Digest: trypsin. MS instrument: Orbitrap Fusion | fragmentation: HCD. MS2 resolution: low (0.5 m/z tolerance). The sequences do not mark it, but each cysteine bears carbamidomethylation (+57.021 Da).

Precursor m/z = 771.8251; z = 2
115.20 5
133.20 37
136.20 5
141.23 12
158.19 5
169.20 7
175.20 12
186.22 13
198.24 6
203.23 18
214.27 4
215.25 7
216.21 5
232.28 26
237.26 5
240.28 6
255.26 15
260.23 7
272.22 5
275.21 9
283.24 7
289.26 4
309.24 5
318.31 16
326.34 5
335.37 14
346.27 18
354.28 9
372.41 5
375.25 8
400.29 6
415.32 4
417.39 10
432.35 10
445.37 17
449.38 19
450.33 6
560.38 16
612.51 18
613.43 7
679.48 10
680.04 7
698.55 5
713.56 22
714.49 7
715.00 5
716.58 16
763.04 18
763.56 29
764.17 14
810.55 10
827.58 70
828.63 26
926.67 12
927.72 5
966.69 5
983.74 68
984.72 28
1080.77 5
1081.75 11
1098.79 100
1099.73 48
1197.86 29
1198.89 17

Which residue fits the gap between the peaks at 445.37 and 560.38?
The gap is 115.01, which matches aspartate (D), residue mass 115.03.

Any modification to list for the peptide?
The answer is no.

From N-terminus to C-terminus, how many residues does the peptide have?
14 amino acid residues.

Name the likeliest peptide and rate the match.
GGACVDGVNTYNCR
Confidence: 99%

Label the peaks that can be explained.
b2 at 115.20, imm. Y at 136.20, y1 at 175.20, b3 at 186.22, a4 or y2-NH3 at 318.31, y2 at 335.37, b4 at 346.27, a5 at 417.39, y3-NH3 at 432.35, b5 at 445.37, y3 at 449.38, y3 M+1 at 450.33, b6 at 560.38, y4 at 612.51, y4 M+1 at 613.43, y11^2 at 679.48, b8-H2O at 698.55, y5 at 713.56, y5 M+1 at 714.49, y12^2 at 715.00, b8 at 716.58, parent-H2O^2 at 763.04, y6-NH3 at 810.55, y6 at 827.58, y6 M+1 at 828.63, y7 at 926.67, y7 M+1 at 927.72, y8-NH3 at 966.69, y8 at 983.74, y8 M+1 at 984.72, y9-H2O at 1080.77, y9-NH3 at 1081.75, y9 at 1098.79, y9 M+1 at 1099.73, y10 at 1197.86, y10 M+1 at 1198.89

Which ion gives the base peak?
That peak, m/z 1098.79, is y9: the last 9 residues (DGVNTYNCR), charge 1+.

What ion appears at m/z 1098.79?
mz=1098.79; ion=y9; description=the last 9 residues (DGVNTYNCR), charge 1+